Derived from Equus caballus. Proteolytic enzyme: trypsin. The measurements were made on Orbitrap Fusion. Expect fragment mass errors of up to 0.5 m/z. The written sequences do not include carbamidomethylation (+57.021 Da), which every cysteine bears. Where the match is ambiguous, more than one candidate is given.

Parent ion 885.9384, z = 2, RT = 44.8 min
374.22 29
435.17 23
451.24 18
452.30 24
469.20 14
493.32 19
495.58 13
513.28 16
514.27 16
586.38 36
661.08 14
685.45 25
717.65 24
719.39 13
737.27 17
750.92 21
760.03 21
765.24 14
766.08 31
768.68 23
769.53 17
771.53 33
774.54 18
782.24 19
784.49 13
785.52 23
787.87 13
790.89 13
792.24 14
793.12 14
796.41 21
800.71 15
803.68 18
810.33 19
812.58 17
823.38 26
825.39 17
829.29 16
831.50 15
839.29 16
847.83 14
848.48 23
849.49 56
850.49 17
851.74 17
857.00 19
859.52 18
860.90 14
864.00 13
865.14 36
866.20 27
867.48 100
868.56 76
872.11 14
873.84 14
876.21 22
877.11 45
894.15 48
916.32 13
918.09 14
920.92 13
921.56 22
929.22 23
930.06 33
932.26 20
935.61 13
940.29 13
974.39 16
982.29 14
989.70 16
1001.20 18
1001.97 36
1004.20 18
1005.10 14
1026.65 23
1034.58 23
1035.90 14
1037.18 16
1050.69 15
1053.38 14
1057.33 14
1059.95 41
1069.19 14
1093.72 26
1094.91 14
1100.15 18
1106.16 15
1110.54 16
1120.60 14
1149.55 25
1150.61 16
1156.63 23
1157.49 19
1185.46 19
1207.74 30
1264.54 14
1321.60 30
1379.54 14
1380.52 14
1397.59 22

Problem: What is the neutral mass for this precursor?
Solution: The neutral mass is 1769.862 Da, from (m/z − 1.00728) × 2.

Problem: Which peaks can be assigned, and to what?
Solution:
mz,ion
374.22,y4
586.38,y6
685.45,y7
737.27,b7
812.58,y15^2
831.50,y8-NH3
848.48,y8
877.11,p-H2O^2
1034.58,y9
1149.55,y10
1150.61,y10+i
1185.46,b10
1264.54,y11
1321.60,y12
1397.59,b12

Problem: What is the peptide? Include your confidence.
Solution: FSNTGDDWYVLVGVAK
Confidence in the match: 99%
Other contenders: none

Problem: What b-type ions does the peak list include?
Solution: b7, b10 and b12.

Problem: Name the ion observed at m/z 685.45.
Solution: m/z 685.45, ion y7, the last 7 residues (VLVGVAK), charge 1+.

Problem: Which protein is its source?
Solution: Splicing factor 3B subunit 3 (SF3B3, F7BGG8), residues 896 to 911.

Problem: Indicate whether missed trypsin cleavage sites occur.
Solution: No, none.